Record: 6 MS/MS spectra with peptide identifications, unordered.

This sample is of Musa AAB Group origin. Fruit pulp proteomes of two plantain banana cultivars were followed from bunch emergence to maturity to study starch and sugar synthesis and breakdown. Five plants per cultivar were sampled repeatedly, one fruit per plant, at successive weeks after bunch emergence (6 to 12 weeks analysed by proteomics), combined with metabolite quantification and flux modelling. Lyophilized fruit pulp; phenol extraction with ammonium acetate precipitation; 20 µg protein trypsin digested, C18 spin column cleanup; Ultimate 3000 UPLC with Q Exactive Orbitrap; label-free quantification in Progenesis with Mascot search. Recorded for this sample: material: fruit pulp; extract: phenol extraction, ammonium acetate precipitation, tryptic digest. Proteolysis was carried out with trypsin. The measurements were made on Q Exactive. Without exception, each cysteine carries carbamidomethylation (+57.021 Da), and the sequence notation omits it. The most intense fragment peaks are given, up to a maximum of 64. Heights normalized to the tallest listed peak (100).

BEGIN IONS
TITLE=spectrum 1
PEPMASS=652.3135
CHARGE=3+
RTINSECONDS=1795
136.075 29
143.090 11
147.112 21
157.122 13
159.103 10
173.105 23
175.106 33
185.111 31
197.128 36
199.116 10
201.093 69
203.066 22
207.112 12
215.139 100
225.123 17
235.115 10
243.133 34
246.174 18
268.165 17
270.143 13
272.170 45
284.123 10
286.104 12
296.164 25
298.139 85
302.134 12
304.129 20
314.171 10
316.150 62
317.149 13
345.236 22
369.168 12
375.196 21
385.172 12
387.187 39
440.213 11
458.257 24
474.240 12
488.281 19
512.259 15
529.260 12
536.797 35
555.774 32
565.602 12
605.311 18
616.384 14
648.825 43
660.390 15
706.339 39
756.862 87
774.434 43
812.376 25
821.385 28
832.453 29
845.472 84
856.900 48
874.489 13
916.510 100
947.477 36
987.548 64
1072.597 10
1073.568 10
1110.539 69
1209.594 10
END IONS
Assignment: ELAETDSVYDSEKLAER
Posterior probability: 0.99
Modifications: none
Calculated monoisotopic mass: 1953.9167 Da
Order not shown by the fragments: E1-L2, S11-E12, A15-R17
Peak labels: 136.075 (Imm-Y), 215.139 (a2), 225.123 (b2-H2O), 243.133 (b2), 284.123 (int AET-H2O), 296.164 (b3-H2O), 302.134 (int AET), 314.171 (b3), 375.196 (y3), 474.240 (y8++), 488.281 (y4), 555.774 (y9++), 605.311 (y10++), 616.384 (y5), 648.825 (y11++), 706.339 (y12++), 756.862 (y13++), 812.376 (y14-H2O++), 821.385 (y14++), 832.453 (y7), 856.900 (y15++), 947.477 (y8), 1110.539 (y9), 1209.594 (y10)

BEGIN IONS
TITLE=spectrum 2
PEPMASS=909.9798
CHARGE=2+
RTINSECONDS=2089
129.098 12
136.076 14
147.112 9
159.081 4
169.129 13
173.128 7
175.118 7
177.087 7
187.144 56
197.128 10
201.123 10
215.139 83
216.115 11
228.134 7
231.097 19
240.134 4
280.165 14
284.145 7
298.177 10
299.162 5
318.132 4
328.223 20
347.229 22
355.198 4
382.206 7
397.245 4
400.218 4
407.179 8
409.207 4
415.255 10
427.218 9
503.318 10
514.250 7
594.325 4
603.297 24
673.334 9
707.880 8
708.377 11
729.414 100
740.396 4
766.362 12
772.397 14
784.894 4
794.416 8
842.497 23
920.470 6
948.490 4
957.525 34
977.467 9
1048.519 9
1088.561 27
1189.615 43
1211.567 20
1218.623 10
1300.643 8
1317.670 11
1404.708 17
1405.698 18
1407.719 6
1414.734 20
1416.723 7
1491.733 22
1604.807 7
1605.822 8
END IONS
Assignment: TILSSQTMDIPEGVTVK
Posterior probability: 0.99
Modifications: none
Calculated monoisotopic mass: 1817.9445 Da
Order not shown by the fragments: T1-I2, P11-E12, G13-V14, T15-V16
Peak labels: 147.112 (y1), 173.128 (int LS-CO), 187.144 (a2), 197.128 (b2-H2O), 201.123 (int LS), 215.139 (b2), 328.223 (b3), 347.229 (y3), 397.245 (b4-H2O), 415.255 (b4), 503.318 (y5), 729.414 (y7), 842.497 (y8), 957.525 (y9), 977.467 (b9), 1088.561 (y10), 1189.615 (y11), 1300.643 (y12-NH3), 1317.670 (y12), 1404.708 (y13), 1491.733 (y14), 1604.807 (y15), 1605.822 (y15 13C)

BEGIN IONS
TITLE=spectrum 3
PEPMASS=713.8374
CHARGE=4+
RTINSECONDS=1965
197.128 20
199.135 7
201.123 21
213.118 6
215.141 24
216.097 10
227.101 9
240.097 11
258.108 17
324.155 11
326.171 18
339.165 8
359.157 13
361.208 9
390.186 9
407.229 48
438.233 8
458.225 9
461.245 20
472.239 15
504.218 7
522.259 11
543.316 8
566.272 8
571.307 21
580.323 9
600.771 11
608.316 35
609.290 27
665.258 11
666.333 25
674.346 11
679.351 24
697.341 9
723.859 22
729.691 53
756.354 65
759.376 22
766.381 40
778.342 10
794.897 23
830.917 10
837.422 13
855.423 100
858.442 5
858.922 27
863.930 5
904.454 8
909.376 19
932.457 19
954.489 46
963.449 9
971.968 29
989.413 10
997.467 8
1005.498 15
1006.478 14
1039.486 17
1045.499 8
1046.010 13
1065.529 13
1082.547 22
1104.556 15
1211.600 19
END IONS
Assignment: SSSQFEPPEFGAAADGDADRNMVLGKR
Posterior probability: 0.90
Modifications: none
Calculated monoisotopic mass: 2851.3195 Da
Order not shown by the fragments: S1-E6, P8-E9, G11-A12, G16-D17, A18-R27
Peak labels: 258.108 (int AAD), 324.155 (int EPP), 571.307 (y10-H2O++), 580.323 (y10++), 666.333 (y12++), 697.341 (y20+++), 723.859 (y13++), 729.691 (y21+++), 759.376 (y14++), 794.897 (y15++), 858.922 (y17++), 932.457 (y18++), 989.413 (b9), 1045.499 (y20++), 1046.010 (y20++ 13C)
Likely interfering peptide: LTEQVVFSDPYK, 2+, precursor 713.37. Ions: 215.141 (b2), 407.229 (y3), 472.239 (b4), 609.290 (y5), 756.354 (y6), 855.423 (y7), 954.489 (y8), 1082.547 (y9)

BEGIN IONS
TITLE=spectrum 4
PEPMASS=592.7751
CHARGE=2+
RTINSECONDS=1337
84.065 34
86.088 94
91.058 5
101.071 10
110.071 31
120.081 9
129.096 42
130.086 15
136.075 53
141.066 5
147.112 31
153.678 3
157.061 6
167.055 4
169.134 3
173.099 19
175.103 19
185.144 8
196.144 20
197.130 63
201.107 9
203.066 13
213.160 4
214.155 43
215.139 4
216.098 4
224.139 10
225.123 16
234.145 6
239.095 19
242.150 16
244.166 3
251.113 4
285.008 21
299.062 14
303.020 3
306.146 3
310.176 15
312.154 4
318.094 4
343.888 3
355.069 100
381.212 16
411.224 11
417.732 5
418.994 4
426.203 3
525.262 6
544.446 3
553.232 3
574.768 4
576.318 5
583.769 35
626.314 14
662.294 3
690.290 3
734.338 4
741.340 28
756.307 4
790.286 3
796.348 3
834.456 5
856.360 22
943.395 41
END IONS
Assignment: QLSDDTNTYK
Posterior probability: 0.99
Modifications: none
Calculated monoisotopic mass: 1183.5357 Da
Order not shown by the fragments: Q1-L2
Peak labels: 101.071 (a1), 130.086 (y1-NH3), 136.075 (Imm-Y), 147.112 (y1), 214.155 (a2), 224.139 (b2-H2O), 225.123 (b2-NH3), 242.150 (b2), 310.176 (y2), 312.154 (b3-NH3), 318.094 (int SDD), 411.224 (y3), 426.203 (b4-H2O), 525.262 (y4), 583.769 (precursor-H2O++), 626.314 (y5), 741.340 (y6), 756.307 (b7-H2O), 856.360 (y7), 943.395 (y8)

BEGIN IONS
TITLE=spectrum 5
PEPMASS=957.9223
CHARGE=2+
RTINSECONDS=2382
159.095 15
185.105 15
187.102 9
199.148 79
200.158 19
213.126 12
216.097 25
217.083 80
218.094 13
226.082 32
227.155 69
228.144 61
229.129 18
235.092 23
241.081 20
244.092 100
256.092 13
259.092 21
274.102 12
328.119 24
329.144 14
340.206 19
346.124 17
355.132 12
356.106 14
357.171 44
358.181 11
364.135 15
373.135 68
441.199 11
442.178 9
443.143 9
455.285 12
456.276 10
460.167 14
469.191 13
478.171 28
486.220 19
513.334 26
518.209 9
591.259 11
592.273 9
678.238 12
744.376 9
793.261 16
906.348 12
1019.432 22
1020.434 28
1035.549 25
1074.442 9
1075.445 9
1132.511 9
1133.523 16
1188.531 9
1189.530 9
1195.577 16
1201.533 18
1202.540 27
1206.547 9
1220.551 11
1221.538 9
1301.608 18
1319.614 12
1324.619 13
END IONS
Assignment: DTGMWECPDFYPVAVK
Posterior probability: 0.90
Modifications: only the fixed ones
Calculated monoisotopic mass: 1913.8328 Da
Order not shown by the fragments: D1-T2, M4-W5, P8-Y11, P12-K16
Peak labels: 217.083 (b2), 256.092 (b3-H2O), 274.102 (b3), 513.334 (y5), 1035.549 (y9), 1195.577 (y10), 1324.619 (y11)

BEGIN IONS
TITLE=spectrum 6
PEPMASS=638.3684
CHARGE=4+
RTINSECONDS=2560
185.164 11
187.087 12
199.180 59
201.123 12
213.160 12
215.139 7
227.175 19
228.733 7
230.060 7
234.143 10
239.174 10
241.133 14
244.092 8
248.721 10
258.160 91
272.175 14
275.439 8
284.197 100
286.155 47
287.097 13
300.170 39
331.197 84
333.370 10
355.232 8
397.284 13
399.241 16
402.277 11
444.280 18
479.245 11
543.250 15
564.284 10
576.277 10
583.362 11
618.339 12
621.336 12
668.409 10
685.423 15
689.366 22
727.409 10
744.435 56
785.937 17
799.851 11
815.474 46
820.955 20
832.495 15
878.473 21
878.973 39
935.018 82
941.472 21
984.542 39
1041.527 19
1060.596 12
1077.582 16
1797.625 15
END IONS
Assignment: AVLLWVLDAAERDAVLANEVVRK
Posterior probability: 0.90
Modifications: none
Calculated monoisotopic mass: 2549.4330 Da
Order not shown by the fragments: A1-L3, A9-L16, N18-V20, V21-K23
Peak labels: 284.197 (b3), 355.232 (int AVLA), 397.284 (b4), 399.241 (y7-H2O++), 402.277 (y3), 583.362 (b5), 727.409 (y6-NH3), 744.435 (y6), 815.474 (y7), 820.955 (y15++), 878.473 (y16++), 878.973 (y16++ 13C), 935.018 (y17++), 984.542 (y18++), 1077.582 (y19++)
Likely interfering peptide: GFKDQIYDIFQLLPSK, 3+, precursor 638.01. Ions: 234.143 (y2), 331.197 (y3), 444.280 (y4), 576.277 (b5), 685.423 (y6), 689.366 (b6), 832.495 (y7), 1060.596 (y9)